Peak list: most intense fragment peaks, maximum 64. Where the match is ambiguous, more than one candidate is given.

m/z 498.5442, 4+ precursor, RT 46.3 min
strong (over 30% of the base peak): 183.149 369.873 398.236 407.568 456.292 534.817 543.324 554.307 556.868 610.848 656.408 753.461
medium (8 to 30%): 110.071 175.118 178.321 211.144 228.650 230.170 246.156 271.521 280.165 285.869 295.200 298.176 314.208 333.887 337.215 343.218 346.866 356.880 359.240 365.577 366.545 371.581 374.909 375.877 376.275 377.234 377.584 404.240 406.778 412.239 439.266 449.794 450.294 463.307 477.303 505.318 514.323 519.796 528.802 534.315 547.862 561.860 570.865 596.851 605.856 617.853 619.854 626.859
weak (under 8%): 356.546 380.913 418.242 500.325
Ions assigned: y1+ 175.118; internal-IP-CO 183.149; internal-IP 211.144; y4++ 228.650; tag ion 230.170; y2+ 246.156; internal-SIP-H2O 280.165; internal-SIP 298.176; b5+++ 346.866; y3+ 359.240; b6+++ 375.877; y7++ 377.234; b3-H3PO4++ 406.778; y4-NH3+ 439.266; y4+ 456.292; b6-H3PO4++ 514.323; b5++ 519.796; y5+ 543.324; b6-H2O++ 554.307; b7-H3PO4++ 570.865; b7-H2O++ 610.848; b7++ 619.854; y6+ 656.408; y7+ 753.461
Proposed peptide: [TMT6plex]-RK[TMT6plex]S[Phospho]AGSIPLSPLAR [0.98]
Modified residues: a TMT 6/10/11-plex tag on the N-terminus, a TMT 6/10/11-plex tag on K2 and phosphorylation on S3; Chemical formula: C79[13C]8H154N23[15N]2O25P; Monoisotopic mass: 1990.1494 Da; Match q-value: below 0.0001; From protein: Microtubule-associated serine/threonine-protein kinase 4 (Mast4, Q811L6); Location: 1366-1379; Organism: Mus musculus; Order not shown by the fragments: R1-G5

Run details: The sample is from Mus musculus. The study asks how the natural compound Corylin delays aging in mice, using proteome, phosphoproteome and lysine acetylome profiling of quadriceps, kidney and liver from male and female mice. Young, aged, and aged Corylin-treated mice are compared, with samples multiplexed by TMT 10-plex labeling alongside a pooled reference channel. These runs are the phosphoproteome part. Conditions of this sample: strain: C57BL/6J; material: quadriceps muscle; extract: TiO2 phosphopeptide enrichment (acetyl-lysine flow-through); sex: female; mixed groups: young, aged, aged + Corylin, pooled reference. Protease: trypsin. MS instrument: Orbitrap Fusion Lumos.